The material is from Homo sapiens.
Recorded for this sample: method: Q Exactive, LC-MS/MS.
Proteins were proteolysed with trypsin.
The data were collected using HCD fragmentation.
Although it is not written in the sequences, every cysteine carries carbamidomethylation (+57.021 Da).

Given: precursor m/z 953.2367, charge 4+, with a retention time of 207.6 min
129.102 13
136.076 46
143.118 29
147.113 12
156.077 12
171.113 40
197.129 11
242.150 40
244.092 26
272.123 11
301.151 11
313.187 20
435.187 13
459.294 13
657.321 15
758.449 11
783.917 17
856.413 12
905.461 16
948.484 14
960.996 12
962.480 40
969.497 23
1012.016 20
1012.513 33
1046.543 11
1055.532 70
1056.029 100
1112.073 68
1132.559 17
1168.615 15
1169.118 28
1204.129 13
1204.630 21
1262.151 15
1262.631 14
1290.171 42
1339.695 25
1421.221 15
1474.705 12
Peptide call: GLAADQTQALYVGDAILSVNGADLRDATHDEAVQALK (99%)
PTMs: none; Chemical formula: C163H265N47O58; Monoisotopic mass: 3808.9232 Da; Precursor mass error: -1.4 ppm; Explained intensity: 91%; Bonds covered: 19 of 36; Organism: Homo sapiens; Measured neutral mass: 3808.918 Da; Stretches of unproven order: G1-L2, D5-T7, Q8-A9, G13-D14, G21-D23, L24-D30, E31-V33, Q34-L36
Fragment assignments:
ion	m/z
y20^2 iso1	1056.029
y20^2	1055.532
y21^2	1112.073
immonium Y	136.076
y25^2	1290.171
b2	171.113
y18^2	962.480
b3	242.150
y19^2 iso1	1012.513
a2	143.118
y22^2 iso1	1169.118
int(DQ)	244.092
y26^2	1339.695
b10	969.497
y23^2 iso1	1204.630
y19^2	1012.016
b4	313.187
y14^2	783.917
b11	1132.559
y17^2	905.461
y22^2	1168.615
y27^2	1421.221
b7	657.321
y4	459.294
y23^2	1204.129
int(YVGD)	435.187
y1-H2O	129.102
b9	856.413
y1	147.113
b15	1474.705
y7	758.449
int(TQA)	301.151
int(VGD)	272.123